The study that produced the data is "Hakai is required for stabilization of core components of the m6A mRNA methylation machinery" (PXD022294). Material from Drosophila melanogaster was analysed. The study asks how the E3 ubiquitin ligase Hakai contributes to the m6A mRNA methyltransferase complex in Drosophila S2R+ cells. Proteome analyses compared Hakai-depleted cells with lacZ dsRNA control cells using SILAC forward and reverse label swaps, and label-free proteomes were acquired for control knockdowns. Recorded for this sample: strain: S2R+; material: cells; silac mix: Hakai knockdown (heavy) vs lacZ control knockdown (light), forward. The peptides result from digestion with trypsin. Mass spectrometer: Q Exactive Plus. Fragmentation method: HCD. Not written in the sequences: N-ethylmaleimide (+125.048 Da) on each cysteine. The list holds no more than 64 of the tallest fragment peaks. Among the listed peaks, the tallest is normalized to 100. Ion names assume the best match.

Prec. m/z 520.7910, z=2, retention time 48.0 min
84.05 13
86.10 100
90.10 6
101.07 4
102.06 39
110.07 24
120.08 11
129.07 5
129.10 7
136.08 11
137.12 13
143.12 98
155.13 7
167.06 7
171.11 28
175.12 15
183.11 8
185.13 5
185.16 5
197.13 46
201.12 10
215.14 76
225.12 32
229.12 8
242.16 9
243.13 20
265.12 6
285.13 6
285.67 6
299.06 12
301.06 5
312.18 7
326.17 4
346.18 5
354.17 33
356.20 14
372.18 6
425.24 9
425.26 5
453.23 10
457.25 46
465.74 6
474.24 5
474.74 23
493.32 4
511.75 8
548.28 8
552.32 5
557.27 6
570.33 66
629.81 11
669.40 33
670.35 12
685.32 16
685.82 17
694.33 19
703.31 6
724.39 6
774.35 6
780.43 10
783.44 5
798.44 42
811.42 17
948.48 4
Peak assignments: y1 +K(+8.01) 155.13, y2 +S 242.16, y3 +N 356.20, y4 +T 457.25, y5 +L 570.33, y5^2 285.67, y6 +V 669.40, y7 +E 798.44, b2 +EI 243.13, b3 +E 372.18, y1-H2O 137.12, y5-H2O 552.32, y7-H2O 780.43, b2-H2O 225.12, b3-H2O 354.17, b4-H2O 453.23, a1 102.06, a2 215.14, EV-CO internal 201.12, EV internal 229.12, imm(E-H2O) 84.05, imm(L/I) 86.10
Call: EIEVLTNSK(+8.01)
Reliability: 99%
Competing matches: none close
Modified residues: a heavy SILAC label on K9 | Chemical formula: C38[13C]6H77N9[15N]2O17 | Calculated mass: 1039.5641 Da | Mass error: +3.2 ppm | Explained intensity: 54% | Bond coverage: 7 of 8 | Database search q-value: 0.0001